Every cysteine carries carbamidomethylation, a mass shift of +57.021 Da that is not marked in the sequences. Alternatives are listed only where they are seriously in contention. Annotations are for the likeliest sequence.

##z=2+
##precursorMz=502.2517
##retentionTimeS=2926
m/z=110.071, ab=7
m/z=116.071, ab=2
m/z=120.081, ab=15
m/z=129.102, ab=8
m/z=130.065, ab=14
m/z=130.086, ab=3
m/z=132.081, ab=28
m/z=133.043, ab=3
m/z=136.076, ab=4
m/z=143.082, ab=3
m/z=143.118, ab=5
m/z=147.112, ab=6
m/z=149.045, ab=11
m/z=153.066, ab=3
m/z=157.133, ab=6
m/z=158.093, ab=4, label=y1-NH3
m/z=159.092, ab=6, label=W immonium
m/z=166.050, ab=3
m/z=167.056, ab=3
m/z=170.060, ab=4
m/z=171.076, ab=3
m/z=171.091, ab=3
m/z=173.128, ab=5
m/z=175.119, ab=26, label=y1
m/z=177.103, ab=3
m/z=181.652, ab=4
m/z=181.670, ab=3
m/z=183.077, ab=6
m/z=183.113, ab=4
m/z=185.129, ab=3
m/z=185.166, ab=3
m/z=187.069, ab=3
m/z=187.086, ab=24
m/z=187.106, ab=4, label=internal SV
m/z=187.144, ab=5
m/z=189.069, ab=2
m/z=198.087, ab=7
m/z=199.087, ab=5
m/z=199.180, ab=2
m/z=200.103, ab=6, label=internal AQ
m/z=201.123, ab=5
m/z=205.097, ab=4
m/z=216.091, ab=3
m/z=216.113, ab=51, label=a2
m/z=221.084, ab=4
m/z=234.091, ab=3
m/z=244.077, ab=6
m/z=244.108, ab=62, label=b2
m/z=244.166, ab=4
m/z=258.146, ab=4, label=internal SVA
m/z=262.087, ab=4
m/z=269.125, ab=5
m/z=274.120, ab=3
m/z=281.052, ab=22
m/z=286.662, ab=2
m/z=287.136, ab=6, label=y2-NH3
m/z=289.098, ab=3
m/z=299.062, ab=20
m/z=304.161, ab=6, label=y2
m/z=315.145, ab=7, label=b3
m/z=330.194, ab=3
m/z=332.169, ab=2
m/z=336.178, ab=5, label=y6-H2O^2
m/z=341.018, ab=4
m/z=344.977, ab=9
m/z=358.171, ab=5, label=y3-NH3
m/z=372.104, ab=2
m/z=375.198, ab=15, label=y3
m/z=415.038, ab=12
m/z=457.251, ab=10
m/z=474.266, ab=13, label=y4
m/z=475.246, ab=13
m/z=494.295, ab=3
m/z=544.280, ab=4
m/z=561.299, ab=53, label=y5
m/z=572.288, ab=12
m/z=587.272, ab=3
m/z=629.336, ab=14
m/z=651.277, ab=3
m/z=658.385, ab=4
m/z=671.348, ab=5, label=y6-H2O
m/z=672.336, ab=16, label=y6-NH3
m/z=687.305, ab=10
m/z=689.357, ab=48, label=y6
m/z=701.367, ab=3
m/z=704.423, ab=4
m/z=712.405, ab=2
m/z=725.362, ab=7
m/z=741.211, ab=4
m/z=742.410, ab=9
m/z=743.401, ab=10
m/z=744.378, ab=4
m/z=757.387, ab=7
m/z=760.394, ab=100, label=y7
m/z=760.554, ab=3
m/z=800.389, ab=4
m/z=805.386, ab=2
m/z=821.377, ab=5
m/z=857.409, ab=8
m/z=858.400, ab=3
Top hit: GWAQSVAER - 99%
PTMs: none
Chemical formula: C43H66N14O14
Theoretical neutral mass: 1002.4883 Da
Error: +0.6 ppm
Matched intensity: 48%
Backbone bonds with an ion: 7 of 8
From protein: Probable transcriptional regulatory protein (Rv2989, O53238)
Position in protein: 171-179
Protein's organism: Mycobacterium tuberculosis
Residues the ladder does not order: G1-W2
Probably co-isolated: FGLDDGQPR [z=2] - b2 = 205.097 | y4 = 457.251 | y6 = 687.305 | y7 = 800.389 | y8 = 857.409

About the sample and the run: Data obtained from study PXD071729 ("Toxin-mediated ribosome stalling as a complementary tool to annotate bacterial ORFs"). organism=Mycobacterium tuberculosis H37Rv. Digestion was done with trypsin. The peptides were measured on Orbitrap Eclipse.